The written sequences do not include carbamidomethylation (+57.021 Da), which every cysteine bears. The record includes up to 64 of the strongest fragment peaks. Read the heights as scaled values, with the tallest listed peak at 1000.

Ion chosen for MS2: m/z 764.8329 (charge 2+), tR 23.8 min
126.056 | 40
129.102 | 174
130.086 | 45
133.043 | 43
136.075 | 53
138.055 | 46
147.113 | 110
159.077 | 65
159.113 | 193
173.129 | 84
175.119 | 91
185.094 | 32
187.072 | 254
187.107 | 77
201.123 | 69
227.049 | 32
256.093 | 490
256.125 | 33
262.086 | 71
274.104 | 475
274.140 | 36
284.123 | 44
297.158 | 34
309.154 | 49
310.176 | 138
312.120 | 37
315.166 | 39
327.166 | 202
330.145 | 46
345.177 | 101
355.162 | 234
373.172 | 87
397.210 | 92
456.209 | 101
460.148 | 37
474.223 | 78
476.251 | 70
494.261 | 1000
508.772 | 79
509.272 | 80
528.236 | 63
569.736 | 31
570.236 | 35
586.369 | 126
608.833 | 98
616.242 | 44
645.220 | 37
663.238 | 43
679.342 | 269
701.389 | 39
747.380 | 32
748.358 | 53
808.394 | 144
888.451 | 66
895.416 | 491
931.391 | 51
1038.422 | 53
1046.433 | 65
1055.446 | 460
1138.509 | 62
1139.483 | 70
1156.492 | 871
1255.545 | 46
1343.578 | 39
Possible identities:
1. ADSVTCSEGQPSYK [confident]
Chemical formula: C62H97N17O26S | Explained intensity: 79% | Bond coverage: 11 of 13 | Observed mass: 1527.651 Da | Order not fixed by the main ion series: A1-D2, G9-Q10
Interpreted peaks: 147.113 [y1], 310.176 [y2], 397.210 [y3], 494.261 [y4], 679.342 [y6], 808.394 [y7], 895.416 [y8], 1055.446 [y9], 528.236 [y9²⁺], 1156.492 [y10], 187.072 [b2], 274.104 [b3], 373.172 [b4], 474.223 [b5], 129.102 [y1-H2O], 130.086 [y1-NH3], 476.251 [y4-H2O], 1038.422 [y9-NH3], 1139.483 [y10-NH3], 570.236 [y10-NH3²⁺], 256.093 [b3-H2O], 355.162 [b4-H2O], 456.209 [b5-H2O], 616.242 [b6-H2O], 159.077 [a2], 345.177 [a4], 159.113 [int. SV-CO], 173.129 [int. VT-CO], 185.094 [int. PS], 187.107 [int. SV], 201.123 [int. VT], 262.086 [int. TC], 133.043 [imm(C(cam))], 136.075 [imm(Y)]

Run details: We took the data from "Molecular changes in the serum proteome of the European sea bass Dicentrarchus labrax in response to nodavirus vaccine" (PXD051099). The sample was prepared from Dicentrarchus labrax. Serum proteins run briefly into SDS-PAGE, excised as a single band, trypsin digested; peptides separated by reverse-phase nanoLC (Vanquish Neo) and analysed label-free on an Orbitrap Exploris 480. Sample conditions: material: blood serum. The protease used was trypsin. Spectra from Orbitrap Exploris 480.